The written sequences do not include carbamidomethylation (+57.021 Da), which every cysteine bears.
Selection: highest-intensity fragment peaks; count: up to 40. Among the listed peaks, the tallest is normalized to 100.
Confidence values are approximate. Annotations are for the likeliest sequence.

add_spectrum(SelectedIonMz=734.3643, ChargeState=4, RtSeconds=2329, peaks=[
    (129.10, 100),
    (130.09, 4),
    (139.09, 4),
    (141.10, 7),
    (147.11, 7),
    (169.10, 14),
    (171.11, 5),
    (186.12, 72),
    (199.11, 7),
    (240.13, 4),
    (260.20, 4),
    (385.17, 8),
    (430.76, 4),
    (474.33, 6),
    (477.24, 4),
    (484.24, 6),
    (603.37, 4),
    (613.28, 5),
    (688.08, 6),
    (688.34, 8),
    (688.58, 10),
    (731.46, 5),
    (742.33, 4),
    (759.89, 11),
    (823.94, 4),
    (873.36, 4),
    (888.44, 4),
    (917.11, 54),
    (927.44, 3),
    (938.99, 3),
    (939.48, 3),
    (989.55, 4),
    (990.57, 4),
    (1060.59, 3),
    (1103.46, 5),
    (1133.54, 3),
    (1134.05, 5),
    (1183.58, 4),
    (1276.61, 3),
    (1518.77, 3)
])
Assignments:
  147.11 y1 +K
  260.20 y2 +L
  474.33 y4 +TL
  603.37 y5 +Q[Deamidated]
  731.46 y6 +K
  430.76 y7^2+ +E
  989.55 y8 +E
  1060.59 y9 +A
  1518.77 y13
  759.89 y13^2+
  823.94 y14^2+ +K
  938.99 y16^2+ +TE
  1133.54 y19^2+ +EEM
  917.11 y24^3+
  688.08 y24^4+
  186.12 b2 +GK
  927.44 b9
  129.10 y1-H2O
  130.09 y1-NH3
  169.10 b2-NH3
  171.11 int PT-CO
  199.11 int PT
  385.17 int PTGE
  484.24 int EKPE
  613.28 int PTGEVE
  688.34 y24^4+ isotope
  688.58 y24^4+ 2nd isotope
ID: GKPTGEVEEMTEKPEMTAEEKQ[Deamidated]TLLK [high, 99%]
Molecular formula: C124H208N30O47S2
Calculated mass: 2933.4250 Da
Intensity explained: 87%
Cleavages seen: 14 of 25
Precursor neutral mass: 2933.428 Da
Stretches of unproven order: G1-K2, P3-V7, T11-E12, P14-T17, T23-L24

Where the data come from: Organism of origin: Homo sapiens. Peptides were produced with trypsin as the protease. Dissociation method: HCD.